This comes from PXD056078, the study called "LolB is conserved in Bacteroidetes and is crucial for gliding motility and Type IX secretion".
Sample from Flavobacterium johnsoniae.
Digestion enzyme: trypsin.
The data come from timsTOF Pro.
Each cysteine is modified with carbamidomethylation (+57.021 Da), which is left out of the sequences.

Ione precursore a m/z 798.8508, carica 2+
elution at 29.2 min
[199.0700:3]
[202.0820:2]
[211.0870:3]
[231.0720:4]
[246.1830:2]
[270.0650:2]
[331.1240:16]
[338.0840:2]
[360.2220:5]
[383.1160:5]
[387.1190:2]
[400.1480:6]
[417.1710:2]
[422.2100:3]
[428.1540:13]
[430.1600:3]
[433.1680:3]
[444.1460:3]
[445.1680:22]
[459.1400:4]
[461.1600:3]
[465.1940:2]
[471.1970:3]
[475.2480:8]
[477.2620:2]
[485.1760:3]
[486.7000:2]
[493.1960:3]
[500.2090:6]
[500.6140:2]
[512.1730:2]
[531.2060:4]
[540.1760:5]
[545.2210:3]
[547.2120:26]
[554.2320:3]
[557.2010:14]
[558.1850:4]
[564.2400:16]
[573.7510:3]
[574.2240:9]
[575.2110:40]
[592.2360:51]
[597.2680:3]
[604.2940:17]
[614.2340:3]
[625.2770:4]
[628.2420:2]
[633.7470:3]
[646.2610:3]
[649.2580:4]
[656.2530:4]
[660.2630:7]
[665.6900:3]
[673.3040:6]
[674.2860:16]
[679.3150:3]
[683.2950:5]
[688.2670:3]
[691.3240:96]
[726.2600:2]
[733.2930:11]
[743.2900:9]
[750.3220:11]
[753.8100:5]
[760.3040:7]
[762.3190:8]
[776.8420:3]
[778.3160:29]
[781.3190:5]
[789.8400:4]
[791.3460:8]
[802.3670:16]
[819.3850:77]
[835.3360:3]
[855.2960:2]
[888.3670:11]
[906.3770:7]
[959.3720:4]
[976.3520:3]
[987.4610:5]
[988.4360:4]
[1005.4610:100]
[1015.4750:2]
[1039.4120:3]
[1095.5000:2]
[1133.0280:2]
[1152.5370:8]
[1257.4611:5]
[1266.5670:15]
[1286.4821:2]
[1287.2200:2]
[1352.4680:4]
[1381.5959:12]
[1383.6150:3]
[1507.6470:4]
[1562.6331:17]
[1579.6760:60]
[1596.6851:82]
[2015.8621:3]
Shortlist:
- TNDNFWQSEDNVK, 99%
Elemental formula: C68H97N19O26
Intensity explained: 65%
Bonds covered: 10 of 12
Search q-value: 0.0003
Organism: Flavobacterium johnsoniae
Neutral mass: 1595.687 Da
Residues the ladder does not order: T1-N2, V12-K13
Fragment matches: b2-NH3 = 199.0700, y2 = 246.1830, b3 = 331.1240, y3 = 360.2220, a4 = 417.1710, b4 = 445.1680, y4 = 475.2480, a5 = 564.2400, b5-H2O = 574.2240, b5-NH3 = 575.2110, b5 = 592.2360, y5 = 604.2940, y10-NH3^2+ = 625.2770, y6-H2O = 673.3040, y6 = 691.3240, a6 = 750.3220, b6-H2O = 760.3040, b6 = 778.3160, p-H2O^2+ = 789.8400, y7-NH3 = 802.3670, y7 = 819.3850, b7-H2O = 888.3670, b7 = 906.3770, y8-H2O = 987.4610, y8-NH3 = 988.4360, y8 = 1005.4610, y9 = 1152.5370, y10 = 1266.5670, y11 = 1381.5959, p = 1596.6851